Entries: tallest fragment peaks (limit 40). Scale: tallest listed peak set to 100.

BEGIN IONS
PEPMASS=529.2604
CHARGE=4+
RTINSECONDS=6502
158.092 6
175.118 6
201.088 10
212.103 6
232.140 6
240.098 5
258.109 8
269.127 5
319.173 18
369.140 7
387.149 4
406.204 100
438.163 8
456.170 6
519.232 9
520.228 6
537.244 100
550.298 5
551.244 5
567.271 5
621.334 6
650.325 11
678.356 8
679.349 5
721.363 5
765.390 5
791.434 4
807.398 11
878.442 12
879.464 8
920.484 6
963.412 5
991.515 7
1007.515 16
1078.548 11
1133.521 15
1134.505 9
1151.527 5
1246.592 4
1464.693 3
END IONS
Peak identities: y1-NH3 at 158.09 | y1 at 175.12 | internal AE at 201.09 | y2 at 232.14 | b3-H2O at 240.10 | b3 at 258.11 | y5^2 at 269.13 | y3 at 319.17 | b4-H2O at 369.14 | b4 at 387.15 | y4 at 406.20 | b5-H2O at 456.17 | y5-H2O at 519.23 | y5 at 537.24 | b11-H2O^2 at 567.27 | y6 at 650.33 | y7 at 721.36 | b9-H2O at 963.41 | b11-H2O at 1133.52 | b11-NH3 at 1134.51 | b11 at 1151.53 | b12-H2O at 1246.59 | b14 at 1464.69
Candidates: {"EGAESLEQHLGLEALMSSGR": 0.99}
Mods: none
Chemical formula: C87H144N26O33S
Bond coverage: 10 of 19
Source protein: Sestrin-2 (SESN2, P58004)
Residues: 56-75
Taxon: Homo sapiens
Observed mass: 2113.012 Da
Stretches of unproven order: E1-A3, S5-G11, L12-E13

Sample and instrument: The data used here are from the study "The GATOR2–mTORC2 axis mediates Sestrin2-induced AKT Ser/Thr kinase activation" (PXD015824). The origin of the sample is Homo sapiens. Recorded for this sample: strain: HepG2; material: cell lysate; extract: anti-Flag pull-down; time: 24 h after adenovirus. Protease used: trypsin. Instrument: Orbitrap Fusion (fragmentation by HCD).